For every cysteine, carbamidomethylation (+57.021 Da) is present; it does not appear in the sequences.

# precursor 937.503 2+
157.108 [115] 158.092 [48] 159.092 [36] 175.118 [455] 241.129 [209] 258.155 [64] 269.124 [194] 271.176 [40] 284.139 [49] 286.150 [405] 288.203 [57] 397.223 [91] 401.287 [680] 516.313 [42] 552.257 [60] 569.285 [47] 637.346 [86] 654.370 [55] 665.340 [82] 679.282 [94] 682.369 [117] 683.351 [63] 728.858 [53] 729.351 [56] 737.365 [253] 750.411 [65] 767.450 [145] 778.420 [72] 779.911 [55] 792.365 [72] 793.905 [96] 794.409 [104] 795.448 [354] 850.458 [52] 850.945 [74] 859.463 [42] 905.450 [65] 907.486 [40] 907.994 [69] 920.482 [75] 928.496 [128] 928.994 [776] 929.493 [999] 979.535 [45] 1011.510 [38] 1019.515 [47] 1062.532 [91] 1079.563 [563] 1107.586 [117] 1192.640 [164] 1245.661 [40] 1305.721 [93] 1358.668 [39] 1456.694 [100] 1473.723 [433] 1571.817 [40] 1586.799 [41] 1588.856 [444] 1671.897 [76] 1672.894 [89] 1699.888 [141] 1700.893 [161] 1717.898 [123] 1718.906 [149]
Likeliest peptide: REPWLLPSQHNDIIR
Confidence in the match: high, 99%
Modified residues: none
Elemental formula: C84H132N26O23
Theoretical neutral mass: 1872.9959 Da
Matched intensity: 89%
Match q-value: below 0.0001
Observed mass: 1872.991 Da
Marked peaks:
- 175.118: y1
- 288.203: y2
- 401.287: y3
- 516.313: y4
- 1079.563: y9
- 1192.640: y10
- 1305.721: y11
- 1588.856: y13
- 1717.898: y14
- 286.150: b2
- 569.285: b4
- 682.369: b5
- 795.448: b6
- 979.535: b8
- 1107.586: b9
- 1473.723: b12
- 737.365: b12++
- 1586.799: b13
- 793.905: b13++
- 1699.888: b14
- 157.108: y1-H2O
- 158.092: y1-NH3
- 271.176: y2-NH3
- 1062.532: y9-NH3
- 1571.817: y13-NH3
- 850.945: y14-NH3++
- 269.124: b2-NH3
- 552.257: b4-NH3
- 665.340: b5-NH3
- 778.420: b6-NH3
- 1456.694: b12-NH3
- 728.858: b12-NH3++
- 258.155: a2
- 654.370: a5
- 767.450: a6
- 1671.897: a14
- 928.496: prec-H2O++
- 928.994: prec-NH3++
- 284.139: PW internal
- 397.223: PWL internal
- 679.282: PSQHND internal
- 159.092: W immonium
- 794.409: b13++ isotope
- 929.493: prec-NH3++ isotope
- 1672.894: a14 isotope
- 1700.893: b14 isotope
- 1718.906: y14 isotope

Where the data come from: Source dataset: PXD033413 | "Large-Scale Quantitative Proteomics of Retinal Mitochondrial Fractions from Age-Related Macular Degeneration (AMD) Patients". Species sampled: Homo sapiens. Conditions of this sample: material: retinal pigment epithelium, organelle-enriched fraction; clinical group: early AMD (Minnesota Grading System stage 2). Protease for the digest: trypsin. Instrument: Orbitrap Fusion Lumos.